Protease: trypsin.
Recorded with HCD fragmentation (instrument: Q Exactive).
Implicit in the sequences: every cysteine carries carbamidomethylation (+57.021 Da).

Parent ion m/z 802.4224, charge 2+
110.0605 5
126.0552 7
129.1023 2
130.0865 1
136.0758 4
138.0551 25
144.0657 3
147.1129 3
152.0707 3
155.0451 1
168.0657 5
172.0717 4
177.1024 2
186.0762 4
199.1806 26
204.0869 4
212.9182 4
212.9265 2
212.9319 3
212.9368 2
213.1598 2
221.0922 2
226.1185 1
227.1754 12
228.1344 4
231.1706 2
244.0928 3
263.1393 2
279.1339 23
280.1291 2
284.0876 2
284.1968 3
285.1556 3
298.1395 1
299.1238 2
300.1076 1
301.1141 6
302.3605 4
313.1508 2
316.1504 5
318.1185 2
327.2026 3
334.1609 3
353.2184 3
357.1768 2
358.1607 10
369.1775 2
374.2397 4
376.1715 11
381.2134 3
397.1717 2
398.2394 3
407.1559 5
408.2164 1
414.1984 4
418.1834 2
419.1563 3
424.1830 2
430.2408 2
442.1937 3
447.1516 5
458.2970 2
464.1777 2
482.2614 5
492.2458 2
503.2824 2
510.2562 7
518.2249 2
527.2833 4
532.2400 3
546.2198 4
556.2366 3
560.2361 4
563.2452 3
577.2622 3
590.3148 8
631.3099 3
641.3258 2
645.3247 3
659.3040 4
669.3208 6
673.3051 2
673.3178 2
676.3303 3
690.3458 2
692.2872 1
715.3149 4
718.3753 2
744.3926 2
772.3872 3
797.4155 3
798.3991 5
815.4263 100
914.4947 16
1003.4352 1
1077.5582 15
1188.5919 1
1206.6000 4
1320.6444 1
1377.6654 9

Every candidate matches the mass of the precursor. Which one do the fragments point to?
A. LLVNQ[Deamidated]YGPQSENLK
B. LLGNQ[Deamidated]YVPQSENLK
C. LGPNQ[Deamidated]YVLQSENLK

B, that is, LLGNQ[Deamidated]YVPQSENLK.

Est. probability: 99%
Fragment assignments:
mz,ion
129.1023,y_1-H2O
130.0865,y_1-NH3
136.0758,imm. Y
147.1129,y_1
172.0717,int GN
199.1806,a_2
226.1185,int PQ
227.1754,b_2
228.1344,int NL
244.0928,int NQ[Deamidated]
263.1393,int YV
284.1968,b_3
285.1556,int LGN
301.1141,int GNQ[Deamidated]
313.1508,int PQS
357.1768,int ENL
374.2397,y_3
381.2134,b_4-NH3
398.2394,b_4
407.1559,int NQ[Deamidated]Y
408.2164,y_7++
414.1984,int LGNQ[Deamidated]
442.1937,int PQSE
464.1777,int GNQ[Deamidated]Y
503.2824,y_4
510.2562,b_5-NH3
527.2833,b_5
556.2366,int PQSEN
590.3148,y_5
669.3208,int PQSENL
673.3178,b_6-NH3
690.3458,b_6
718.3753,y_6
772.3872,b_7-NH3
797.4155,y_7-H2O
798.3991,y_7-NH3
815.4263,y_7
914.4947,y_8
1077.5582,y_9
1188.5919,y_10-H2O
1206.6000,y_10
1320.6444,y_11
1377.6654,y_12